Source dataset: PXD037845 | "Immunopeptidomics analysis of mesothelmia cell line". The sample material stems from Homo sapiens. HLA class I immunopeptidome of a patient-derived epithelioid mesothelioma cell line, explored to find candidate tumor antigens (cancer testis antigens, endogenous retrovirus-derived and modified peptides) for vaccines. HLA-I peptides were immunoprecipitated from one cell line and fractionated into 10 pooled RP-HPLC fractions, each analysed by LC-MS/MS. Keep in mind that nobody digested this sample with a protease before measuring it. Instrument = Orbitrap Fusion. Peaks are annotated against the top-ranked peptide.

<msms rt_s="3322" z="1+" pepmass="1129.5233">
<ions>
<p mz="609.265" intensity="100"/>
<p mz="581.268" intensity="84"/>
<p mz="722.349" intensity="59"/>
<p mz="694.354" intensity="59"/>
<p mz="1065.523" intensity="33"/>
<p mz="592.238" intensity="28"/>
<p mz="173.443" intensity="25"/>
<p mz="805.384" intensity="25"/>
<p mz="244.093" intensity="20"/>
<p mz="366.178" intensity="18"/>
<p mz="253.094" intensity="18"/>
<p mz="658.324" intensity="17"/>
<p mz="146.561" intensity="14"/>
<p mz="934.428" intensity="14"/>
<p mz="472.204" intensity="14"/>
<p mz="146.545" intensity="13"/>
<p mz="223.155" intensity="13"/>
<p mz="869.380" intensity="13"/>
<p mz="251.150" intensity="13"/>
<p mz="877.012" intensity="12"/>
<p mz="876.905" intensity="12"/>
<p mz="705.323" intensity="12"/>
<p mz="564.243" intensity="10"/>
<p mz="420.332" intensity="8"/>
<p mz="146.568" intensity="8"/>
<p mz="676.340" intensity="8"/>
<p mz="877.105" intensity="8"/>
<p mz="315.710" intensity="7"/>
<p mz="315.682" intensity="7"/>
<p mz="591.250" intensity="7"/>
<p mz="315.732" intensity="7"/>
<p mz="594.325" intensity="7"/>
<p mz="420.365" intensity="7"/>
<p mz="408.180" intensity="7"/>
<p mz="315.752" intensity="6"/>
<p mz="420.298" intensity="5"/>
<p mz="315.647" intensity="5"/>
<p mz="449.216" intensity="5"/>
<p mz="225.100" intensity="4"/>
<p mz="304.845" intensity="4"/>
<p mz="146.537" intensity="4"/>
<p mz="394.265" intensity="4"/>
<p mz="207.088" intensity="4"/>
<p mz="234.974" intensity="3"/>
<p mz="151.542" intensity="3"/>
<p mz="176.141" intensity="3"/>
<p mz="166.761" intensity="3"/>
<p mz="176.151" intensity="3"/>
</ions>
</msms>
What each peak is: 609.27: b5; 581.27: a5; 722.35: b6; 694.35: a6; 1065.52: parent-CH4SO; 592.24: b5-NH3; 805.38: b7-CH4SO; 244.09: b2; 366.18: int(LDH); 658.32: y5; 934.43: b8-CH4SO; 472.20: b4; 869.38: b7; 705.32: b6-NH3; 591.25: b5-H2O; 594.33: y5-CH4SO; 408.18: y3
Sequences that fit:
1. NELDHIM[Oxidation]EI (confidence 0.99)
PTMs: oxidation on M7
Molecular formula: C47H76N12O18S
Calculated monoisotopic mass: 1128.5121 Da
Explained intensity: 68%
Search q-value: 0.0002
Protein: SERTA domain-containing protein 3 (SERTAD3, Q9UJW9)
Protein's organism: Homo sapiens